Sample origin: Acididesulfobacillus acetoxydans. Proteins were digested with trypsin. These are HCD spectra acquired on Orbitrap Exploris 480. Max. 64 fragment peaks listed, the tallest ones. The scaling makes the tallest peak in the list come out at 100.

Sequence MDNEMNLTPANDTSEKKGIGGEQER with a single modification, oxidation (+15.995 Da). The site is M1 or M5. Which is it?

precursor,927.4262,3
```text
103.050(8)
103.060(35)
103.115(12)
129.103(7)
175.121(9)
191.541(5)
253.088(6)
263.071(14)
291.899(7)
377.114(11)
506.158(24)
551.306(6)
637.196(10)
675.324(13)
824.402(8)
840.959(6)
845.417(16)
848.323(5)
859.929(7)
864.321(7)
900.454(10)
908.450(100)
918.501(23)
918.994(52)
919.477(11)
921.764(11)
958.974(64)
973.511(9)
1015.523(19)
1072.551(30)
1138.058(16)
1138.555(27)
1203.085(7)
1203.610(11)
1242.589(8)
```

Site = M1; peptide = M[Oxidation]DNEMNLTPANDTSEKKGIGGEQER. Looking at b2 at 263.071, b4 at 506.158 and y21(2+) at 1138.058, the match is with M1, not with M5.

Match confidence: 0.99
Explained peaks:
y1 175.121
b2 263.071
b3 377.114
b4 506.158
y10(2+) 551.306
b5 637.196
y15(2+) 824.402
y8 845.417
y16(2+) 859.929
b7 864.321
y17(2+) 908.450
y18(2+) 958.974
y9 973.511
y19(2+) 1015.523
y20(2+) 1072.551
y21(2+) 1138.058
y21(2+) isotope 1138.555